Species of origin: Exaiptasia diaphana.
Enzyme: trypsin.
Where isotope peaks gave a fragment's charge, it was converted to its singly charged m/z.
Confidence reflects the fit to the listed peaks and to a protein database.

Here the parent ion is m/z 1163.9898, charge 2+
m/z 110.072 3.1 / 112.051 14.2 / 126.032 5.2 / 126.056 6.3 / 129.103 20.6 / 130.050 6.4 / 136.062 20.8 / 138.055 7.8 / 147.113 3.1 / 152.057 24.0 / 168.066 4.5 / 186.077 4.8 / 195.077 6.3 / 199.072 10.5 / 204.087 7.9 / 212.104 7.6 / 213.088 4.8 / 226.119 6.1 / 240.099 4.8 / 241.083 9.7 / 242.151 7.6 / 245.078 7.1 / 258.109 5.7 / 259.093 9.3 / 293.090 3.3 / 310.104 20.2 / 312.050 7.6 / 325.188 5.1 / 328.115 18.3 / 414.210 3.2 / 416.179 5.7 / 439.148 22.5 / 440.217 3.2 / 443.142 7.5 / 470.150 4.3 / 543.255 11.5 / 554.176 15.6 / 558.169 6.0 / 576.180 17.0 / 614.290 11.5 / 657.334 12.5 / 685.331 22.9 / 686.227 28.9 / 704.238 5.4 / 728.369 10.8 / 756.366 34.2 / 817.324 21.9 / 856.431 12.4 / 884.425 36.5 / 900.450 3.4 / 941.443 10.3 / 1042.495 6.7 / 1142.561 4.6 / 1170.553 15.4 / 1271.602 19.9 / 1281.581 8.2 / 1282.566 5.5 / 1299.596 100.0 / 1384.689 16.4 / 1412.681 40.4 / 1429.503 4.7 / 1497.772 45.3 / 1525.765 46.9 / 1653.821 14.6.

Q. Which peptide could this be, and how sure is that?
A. RQEEAAAQGTQEIIQT[+79.9663]DEDD (confident, 98%)

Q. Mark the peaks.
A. 414.210 b(3) +RQE; 543.255 b(4) +E; 614.290 b(5) +A; 685.331 b(6) +A; 756.366 b(7) +A; 884.425 b(8) +Q; 941.443 b(9) +G; 1042.495 b(10) +T; 1170.553 b(11) +Q; 1299.596 b(12) +E; 1412.681 b(13) +I; 1525.765 b(14) +I; 1653.821 b(15) +Q; 576.180 y(5)-H3PO4; 704.238 y(6)-H3PO4; 817.324 y(7)-H3PO4; 1281.581 b(12)-H2O; 1282.566 b(12)-NH3; 657.334 a(6); 728.369 a(7); 856.431 a(8); 1142.561 a(11); 1271.602 a(12); 1384.689 a(13); 1497.772 a(14); 240.099 QE-H2O internal; 241.083 EE-H2O internal; 242.151 IQ internal; 245.078 DE internal; 258.109 QE internal; 259.093 EE internal; 416.179 GTQE internal

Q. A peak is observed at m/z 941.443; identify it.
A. The identity of the m/z 941.443 peak is b(9): the first 9 residues (RQEEAAAQG), charge 1+.